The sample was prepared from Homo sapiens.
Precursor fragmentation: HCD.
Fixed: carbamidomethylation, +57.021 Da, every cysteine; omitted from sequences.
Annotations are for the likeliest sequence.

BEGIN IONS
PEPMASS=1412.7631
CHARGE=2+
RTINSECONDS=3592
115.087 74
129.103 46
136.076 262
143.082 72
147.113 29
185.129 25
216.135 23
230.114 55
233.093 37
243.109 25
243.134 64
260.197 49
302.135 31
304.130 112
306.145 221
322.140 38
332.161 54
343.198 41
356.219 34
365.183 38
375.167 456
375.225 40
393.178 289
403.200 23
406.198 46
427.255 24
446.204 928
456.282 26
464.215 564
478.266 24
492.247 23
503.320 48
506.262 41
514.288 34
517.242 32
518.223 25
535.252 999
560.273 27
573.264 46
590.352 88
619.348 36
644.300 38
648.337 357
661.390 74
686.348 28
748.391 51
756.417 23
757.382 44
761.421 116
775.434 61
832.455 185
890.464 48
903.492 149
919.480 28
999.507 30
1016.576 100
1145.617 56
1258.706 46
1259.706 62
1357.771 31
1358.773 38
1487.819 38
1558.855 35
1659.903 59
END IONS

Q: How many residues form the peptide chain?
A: The peptide has 26 residues.

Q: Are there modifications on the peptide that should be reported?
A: Yes, the peptide carries carbamylation on the N-terminus.

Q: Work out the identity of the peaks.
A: 147.113 y1 +K | 260.197 y2 +L | 375.225 y3 +D | 503.320 y4 +K | 590.352 y5 +S | 661.390 y6 +A | 775.434 y7 +N | 832.455 y8 +G | 903.492 y9 +A | 1016.576 y10 +L | 1145.617 y11 +E | 1258.706 y12 +L | 1357.771 y13 +V | 143.082 b1 +[Carbamyl]-V | 306.145 b2 +Y | 393.178 b3 +S | 464.215 b4 +A | 535.252 b5 +A | 648.337 b6 +I | 761.421 b7 +L | 890.464 b8 +E | 129.103 y1-H2O | 375.167 b3-H2O | 446.204 b4-H2O | 517.242 b5-H2O | 115.087 a1 | 365.183 a3 | 185.129 AI internal | 216.135 SK internal | 230.114 SAA internal | 243.109 AGN internal | 243.134 LE internal | 302.135 TAE internal | 304.130 YSA-H2O internal | 322.140 YSA internal | 343.198 SAAI internal | 356.219 ILE internal | 406.198 LEY internal | 427.255 AILE internal | 136.076 imm. Y | 1259.706 y12 iso1 | 1358.773 y13 iso1

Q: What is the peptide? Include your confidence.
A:
1. [Carbamyl]-VYSAAILEYLTAEVLELAGNASKDLK: 0.99

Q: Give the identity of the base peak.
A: m/z 535.252 is identified as b5, representing the first 5 residues (VYSAA), charge 1+.

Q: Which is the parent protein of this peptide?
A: Histone H2A.Z (H2AZ1, P0C0S5), residues 53 to 78 (not unique: other genes encoding it, 1).